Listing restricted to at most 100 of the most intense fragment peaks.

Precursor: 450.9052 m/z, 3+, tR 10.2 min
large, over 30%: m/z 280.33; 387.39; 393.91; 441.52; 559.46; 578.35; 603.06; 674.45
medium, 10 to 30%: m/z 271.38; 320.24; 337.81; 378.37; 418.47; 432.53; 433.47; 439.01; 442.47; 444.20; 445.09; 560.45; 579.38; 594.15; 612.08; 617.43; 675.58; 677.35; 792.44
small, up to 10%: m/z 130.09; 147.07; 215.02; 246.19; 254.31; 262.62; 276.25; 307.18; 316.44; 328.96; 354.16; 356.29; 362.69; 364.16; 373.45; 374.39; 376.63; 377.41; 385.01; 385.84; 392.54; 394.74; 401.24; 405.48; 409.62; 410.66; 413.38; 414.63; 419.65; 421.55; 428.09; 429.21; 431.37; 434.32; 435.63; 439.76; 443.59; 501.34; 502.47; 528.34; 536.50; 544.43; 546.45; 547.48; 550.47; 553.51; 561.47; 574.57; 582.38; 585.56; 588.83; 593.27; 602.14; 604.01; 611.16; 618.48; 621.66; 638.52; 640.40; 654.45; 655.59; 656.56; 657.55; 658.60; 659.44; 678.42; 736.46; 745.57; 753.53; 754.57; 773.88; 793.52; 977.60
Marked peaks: 246.19 = y2, 374.39 = y3, 502.47 = y4, 559.46 = y5, 280.33 = y5(2+), 674.45 = y6, 337.81 = y6(2+), 387.39 = y7(2+), 320.24 = b2, 578.35 = b4, 677.35 = b5, 792.44 = b6, 603.06 = b10(2+), 356.29 = y3-H2O, 378.37 = y7-H2O(2+), 431.37 = b3-H2O, 560.45 = y5 13C, 579.38 = b4 13C, 675.58 = y6 13C, 678.42 = b5 13C, 793.52 = b6 13C
Sequence: RYEEVDGQKVK 0.99
Molecular formula: C58H95N17O20
Calculated monoisotopic mass: 1349.6939 Da
Precursor mass error: -0.1 ppm
Share of listed intensity explained: 45%
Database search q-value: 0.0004
Species: Bacillus subtilis
Residues the ladder does not order: R1-Y2

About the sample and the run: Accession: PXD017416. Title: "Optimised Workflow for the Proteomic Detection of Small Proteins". The origin of the sample is Bacillus subtilis subsp. subtilis str. 168. The sample: strain: 168 trp+; material: cells (intracellular proteins); extract: Arg-C digest; method: LTQ Orbitrap Elite, CID. Precursors were fragmented using CID. Fragments were measured at unit resolution, so match them within 0.5 m/z.